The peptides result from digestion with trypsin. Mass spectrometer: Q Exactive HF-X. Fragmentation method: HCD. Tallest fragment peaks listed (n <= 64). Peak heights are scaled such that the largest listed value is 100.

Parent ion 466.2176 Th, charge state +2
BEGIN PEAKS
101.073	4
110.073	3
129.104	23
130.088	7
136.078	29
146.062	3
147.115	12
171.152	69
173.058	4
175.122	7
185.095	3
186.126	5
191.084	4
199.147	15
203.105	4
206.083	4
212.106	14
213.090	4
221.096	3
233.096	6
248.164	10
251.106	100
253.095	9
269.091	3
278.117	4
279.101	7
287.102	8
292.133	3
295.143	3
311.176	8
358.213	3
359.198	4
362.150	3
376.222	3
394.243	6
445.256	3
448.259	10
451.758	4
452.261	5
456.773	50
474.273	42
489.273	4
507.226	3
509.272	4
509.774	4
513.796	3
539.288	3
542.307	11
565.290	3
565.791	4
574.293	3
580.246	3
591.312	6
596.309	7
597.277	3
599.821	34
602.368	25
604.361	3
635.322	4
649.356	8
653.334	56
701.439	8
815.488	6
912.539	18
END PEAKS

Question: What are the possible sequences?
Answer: DYGGYQTK [confident, 99%]

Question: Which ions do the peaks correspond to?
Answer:
* 101.07 = immonium Q
* 129.10 = y1-H2O
* 130.09 = y1-NH3
* 136.08 = immonium Y
* 147.12 = y1
* 248.16 = y2
* 251.11 = a2
* 278.12 = internal YGG
* 279.10 = b2
* 358.21 = y3-H2O
* 359.20 = y3-NH3
* 376.22 = y3
* 539.29 = y4
* 596.31 = y5
* 635.32 = y6-H2O
* 653.33 = y6

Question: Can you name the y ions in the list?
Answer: y1, y2, y3, y4, y5 and y6.